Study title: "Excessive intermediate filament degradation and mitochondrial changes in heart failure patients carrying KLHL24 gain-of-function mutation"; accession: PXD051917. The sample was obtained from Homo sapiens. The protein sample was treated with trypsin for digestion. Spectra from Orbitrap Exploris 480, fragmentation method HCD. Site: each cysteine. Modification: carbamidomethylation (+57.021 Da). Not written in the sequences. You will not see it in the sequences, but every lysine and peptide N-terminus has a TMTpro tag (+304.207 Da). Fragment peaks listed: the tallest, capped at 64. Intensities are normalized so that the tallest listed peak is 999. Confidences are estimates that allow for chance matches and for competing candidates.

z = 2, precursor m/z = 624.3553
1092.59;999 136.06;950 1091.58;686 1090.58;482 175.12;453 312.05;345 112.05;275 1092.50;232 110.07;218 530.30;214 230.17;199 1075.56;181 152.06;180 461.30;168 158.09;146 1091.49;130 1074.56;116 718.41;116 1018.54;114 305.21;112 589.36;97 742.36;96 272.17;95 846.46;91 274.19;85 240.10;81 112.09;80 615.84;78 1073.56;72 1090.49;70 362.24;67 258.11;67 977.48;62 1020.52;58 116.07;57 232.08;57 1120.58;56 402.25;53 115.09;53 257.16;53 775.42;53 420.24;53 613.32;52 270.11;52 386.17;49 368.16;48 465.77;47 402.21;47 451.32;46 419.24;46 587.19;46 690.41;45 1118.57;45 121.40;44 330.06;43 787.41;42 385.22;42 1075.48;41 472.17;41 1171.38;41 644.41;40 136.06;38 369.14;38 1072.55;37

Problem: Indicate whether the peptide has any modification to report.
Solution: No modification to report.

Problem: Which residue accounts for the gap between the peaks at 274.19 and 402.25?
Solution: A gap of 128.06 fits glutamine (Q), residue mass 128.06.

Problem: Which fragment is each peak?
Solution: y1+ +R at 175.12, y2+ +V at 274.19, y3+ +Q at 402.25, y4+ +Q at 530.30, y6+ +QE at 787.41, b1+ +G at 362.24, b2+ +V at 461.30, b3+ +Q at 589.36, b4+ +E at 718.41, b5+ +Q at 846.46, y1-NH3+ at 158.09, y2-NH3+ at 257.16, y3-NH3+ at 385.22, a4+ at 690.41, parent-NH3++ at 615.84, imm. R-NH3 at 112.09, cleaved tag at 305.21

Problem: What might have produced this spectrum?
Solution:
- GVQEQQVR [0.99]

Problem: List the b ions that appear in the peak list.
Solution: b1, b2, b3, b4 and b5.

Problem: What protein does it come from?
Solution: Zinc finger and SCAN domain-containing protein 26 (ZSCAN26, Q16670), residues 159 to 166.